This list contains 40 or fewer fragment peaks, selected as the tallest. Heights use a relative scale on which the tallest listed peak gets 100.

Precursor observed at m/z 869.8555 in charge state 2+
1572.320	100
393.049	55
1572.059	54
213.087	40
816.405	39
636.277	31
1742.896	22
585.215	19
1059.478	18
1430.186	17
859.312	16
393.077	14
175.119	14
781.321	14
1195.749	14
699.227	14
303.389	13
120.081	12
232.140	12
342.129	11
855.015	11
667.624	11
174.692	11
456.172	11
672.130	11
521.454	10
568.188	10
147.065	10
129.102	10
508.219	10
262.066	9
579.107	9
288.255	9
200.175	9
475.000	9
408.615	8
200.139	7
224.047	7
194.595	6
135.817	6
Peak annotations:
- y1+, 175.12
- y2+, 232.14
- y4+, 508.22
- y5+, 636.28
- y7-CH4SO+, 816.41
- b7+, 859.31
Top candidate: (pyro)-QYPDENEMIQM(ox)EGR, 0.90
Modifications: cyclisation to pyroglutamate on the N-terminus and oxidation on M11; Calculated monoisotopic mass: 1737.6974 Da; Precursor mass error: -0.6 ppm; Bonds covered: 5 of 13; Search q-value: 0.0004; From protein: Erythrocyte membrane protein, putative (A0A5K4F7L8); Protein's organism: Schistosoma mansoni; Precursor neutral mass: 1737.696 Da; Residues the ladder does not order: Q1-E7, M8-I9, M11-E12

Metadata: The sample derives from Schistosoma mansoni. The sample: material: esophageal fragment of adult worm; time: adult, 45 days after mouse infection. Protease for the digest: trypsin. The instrument was Q Exactive HF.